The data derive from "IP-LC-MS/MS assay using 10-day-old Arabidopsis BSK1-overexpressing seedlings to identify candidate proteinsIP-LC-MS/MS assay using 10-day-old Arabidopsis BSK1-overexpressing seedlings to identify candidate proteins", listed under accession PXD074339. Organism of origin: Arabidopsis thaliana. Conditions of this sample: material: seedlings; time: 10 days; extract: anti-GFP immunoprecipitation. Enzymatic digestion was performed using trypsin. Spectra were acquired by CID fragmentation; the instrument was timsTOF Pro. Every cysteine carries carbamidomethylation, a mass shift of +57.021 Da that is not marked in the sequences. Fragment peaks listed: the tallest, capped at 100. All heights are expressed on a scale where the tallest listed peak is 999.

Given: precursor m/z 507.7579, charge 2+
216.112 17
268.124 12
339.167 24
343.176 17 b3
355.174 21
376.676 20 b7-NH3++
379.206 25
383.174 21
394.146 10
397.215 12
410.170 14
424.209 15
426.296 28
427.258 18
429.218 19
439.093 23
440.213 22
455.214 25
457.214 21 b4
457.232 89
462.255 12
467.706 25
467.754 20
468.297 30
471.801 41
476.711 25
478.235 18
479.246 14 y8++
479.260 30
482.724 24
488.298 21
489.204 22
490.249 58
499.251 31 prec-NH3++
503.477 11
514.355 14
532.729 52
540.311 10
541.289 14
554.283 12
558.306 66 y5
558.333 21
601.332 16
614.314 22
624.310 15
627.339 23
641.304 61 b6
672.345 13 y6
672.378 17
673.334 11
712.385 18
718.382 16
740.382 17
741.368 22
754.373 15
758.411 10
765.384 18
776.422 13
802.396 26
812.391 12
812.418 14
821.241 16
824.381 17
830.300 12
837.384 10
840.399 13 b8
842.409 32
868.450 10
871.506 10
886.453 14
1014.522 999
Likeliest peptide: GRENPSQAR [probable]
Modified residues: none
Chemical formula: C39H67N17O15
Calculated monoisotopic mass: 1013.5003 Da
Bond coverage: 5 of 8
Measured neutral mass: 1013.501 Da